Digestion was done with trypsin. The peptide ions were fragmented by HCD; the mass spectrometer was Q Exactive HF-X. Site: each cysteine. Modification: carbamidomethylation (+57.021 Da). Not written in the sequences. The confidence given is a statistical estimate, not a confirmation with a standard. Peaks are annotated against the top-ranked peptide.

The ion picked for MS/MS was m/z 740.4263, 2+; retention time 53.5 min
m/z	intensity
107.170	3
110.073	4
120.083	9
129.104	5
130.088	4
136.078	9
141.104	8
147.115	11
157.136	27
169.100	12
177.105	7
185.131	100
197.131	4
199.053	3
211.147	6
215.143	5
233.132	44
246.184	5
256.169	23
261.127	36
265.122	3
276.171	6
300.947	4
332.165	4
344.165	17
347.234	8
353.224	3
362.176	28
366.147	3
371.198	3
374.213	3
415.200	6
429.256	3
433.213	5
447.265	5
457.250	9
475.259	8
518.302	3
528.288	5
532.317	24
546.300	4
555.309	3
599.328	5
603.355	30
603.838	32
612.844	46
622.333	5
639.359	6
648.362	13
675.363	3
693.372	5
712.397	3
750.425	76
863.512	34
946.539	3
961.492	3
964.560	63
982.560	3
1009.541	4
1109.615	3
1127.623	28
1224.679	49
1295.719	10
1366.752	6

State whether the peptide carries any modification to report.
No, none.

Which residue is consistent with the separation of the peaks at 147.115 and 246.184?
The observed gap, 99.069, agrees with the residue mass of valine (V), 99.068.

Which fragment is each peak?
y1+ +K at 147.12, y2+ +V at 246.18, y3+ +T at 347.23, y5+ +GQ at 532.32, y6+ +A at 603.36, y7+ +F at 750.43, y8+ +I at 863.51, y9+ +T at 964.56, y10+ +Y at 1127.62, y11+ +P at 1224.68, y11++ at 612.84, y12+ +A at 1295.72, y12++ at 648.36, y13+ +A at 1366.75, b2+ +IA at 185.13, b3+ +A at 256.17, b4+ +P at 353.22, y1-H2O+ at 129.10, y1-NH3+ at 130.09, y10-H2O+ at 1109.62, y10-H2O++ at 555.31, y11-H2O++ at 603.84, y12-H2O++ at 639.36, y13-NH3++ at 675.36, b6-H2O+ at 599.33, a2+ at 157.14, internal-AP-CO at 141.10, internal-AP at 169.10, internal-TI-H2O at 197.13, internal-TI at 215.14, internal-PY-CO at 233.13, internal-PY at 261.13, internal-YT at 265.12, internal-APY at 332.17, internal-PYT-H2O at 344.17, internal-PYT at 362.18, internal-APYT at 433.21, internal-PYTI at 475.26, internal-PYTIF at 622.33, internal-PYTIFA at 693.37, immonium F at 120.08, immonium Y at 136.08

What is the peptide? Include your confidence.
IAAPYTIFAGQTVK - 99%

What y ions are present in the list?
y1, y2, y3, y5, y6, y7, y8, y9, y10, y11, y12 and y13.